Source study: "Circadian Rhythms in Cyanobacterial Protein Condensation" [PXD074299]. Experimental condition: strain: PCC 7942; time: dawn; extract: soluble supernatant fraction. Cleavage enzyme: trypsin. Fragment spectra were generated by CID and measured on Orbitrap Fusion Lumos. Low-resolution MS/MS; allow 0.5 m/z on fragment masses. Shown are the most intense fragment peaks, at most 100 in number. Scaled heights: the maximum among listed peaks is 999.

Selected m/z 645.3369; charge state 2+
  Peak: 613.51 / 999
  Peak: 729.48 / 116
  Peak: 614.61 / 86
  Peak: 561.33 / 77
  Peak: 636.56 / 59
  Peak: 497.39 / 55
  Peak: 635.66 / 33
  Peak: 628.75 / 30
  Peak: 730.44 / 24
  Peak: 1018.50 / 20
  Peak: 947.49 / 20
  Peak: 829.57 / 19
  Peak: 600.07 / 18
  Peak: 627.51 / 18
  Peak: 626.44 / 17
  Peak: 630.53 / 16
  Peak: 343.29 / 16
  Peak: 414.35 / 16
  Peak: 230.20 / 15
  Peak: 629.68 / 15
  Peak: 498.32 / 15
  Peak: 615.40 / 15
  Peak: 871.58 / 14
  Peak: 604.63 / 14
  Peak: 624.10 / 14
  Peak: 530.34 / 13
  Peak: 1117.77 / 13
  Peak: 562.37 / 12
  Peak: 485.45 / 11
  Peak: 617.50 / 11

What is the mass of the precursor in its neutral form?
1288.659 Da, obtained as 2 × (m/z − 1.00728).

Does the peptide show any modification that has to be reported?
Yes, a TMT 6/10/11-plex tag on the N-terminus and oxidation on M8.

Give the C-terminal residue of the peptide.
R, that is, arginine.

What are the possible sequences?
(+229.16)-LAAEDAAM(+15.99)PR
Posterior probability: 0.99

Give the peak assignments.
561.33: y5, 562.37: y5 iso1, 636.56: precursor-H2O^2, 729.48: b5, 730.44: b5 iso1, 1018.50: b8

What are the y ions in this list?
y5.